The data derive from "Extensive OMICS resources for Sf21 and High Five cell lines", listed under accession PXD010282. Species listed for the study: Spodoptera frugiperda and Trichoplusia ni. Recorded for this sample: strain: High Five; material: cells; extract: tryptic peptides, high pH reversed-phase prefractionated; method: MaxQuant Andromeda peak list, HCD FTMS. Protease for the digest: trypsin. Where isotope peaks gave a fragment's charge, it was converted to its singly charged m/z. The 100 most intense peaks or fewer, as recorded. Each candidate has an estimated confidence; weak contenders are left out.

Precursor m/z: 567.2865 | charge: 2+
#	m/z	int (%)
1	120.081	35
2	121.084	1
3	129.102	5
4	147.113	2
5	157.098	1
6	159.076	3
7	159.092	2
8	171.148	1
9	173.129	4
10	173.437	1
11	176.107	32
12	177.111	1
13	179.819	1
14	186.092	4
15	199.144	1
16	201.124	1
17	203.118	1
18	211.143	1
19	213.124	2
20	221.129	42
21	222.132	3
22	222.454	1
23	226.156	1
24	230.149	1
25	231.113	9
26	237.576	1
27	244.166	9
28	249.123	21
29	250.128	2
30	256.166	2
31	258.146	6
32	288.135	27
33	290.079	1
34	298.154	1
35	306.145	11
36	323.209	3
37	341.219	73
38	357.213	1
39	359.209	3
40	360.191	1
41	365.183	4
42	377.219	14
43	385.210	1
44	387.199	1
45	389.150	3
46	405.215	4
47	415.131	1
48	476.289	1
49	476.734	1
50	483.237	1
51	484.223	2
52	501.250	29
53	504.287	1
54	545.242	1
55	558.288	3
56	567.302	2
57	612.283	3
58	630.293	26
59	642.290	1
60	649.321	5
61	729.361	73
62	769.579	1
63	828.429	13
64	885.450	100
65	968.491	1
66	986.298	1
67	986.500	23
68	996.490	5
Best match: FTGVVEC(cam)PPK
Estimated confidence: near certain, 99%
PTMs: carbamidomethylation on C7 | Molecular formula: C51H80N12O15S | Error: -0.2 ppm | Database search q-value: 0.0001 | From protein: Steroidogenic acute regulatory protein-like (LOC113499851, A0A7E5W6T1) | Species: Trichoplusia ni | Observed mass: 1132.558 Da | Residues the ladder does not order: none
Fragment annotation: 120.081 immonium F, 121.084 immonium F iso1, 129.102 y1-H2O, 147.113 y1, 157.098 internal GV, 159.076 internal TG, 171.148 internal VV-CO, 199.144 internal VV, 221.129 a2, 222.132 a2 iso1, 226.156 y2-H2O, 231.113 b2-H2O, 244.166 y2, 249.123 b2, 250.128 b2 iso1, 256.166 internal GVV, 258.146 internal TGV, 288.135 b3-H2O, 290.079 internal EC(cam), 306.145 b3, 323.209 y3-H2O, 341.219 y3, 357.213 internal TGVV, 365.183 y6(2+), 377.219 a4, 385.210 internal GVVE, 387.199 b4-H2O, 389.150 internal VEC(cam), 405.215 b4, 476.289 a5, 483.237 y4-H2O, 484.223 y4-NH3, 501.250 y4, 504.287 b5, 558.288 parent-H2O(2+), 612.283 y5-H2O, 630.293 y5, 729.361 y6, 828.429 y7, 885.450 y8, 968.491 y9-H2O, 986.500 y9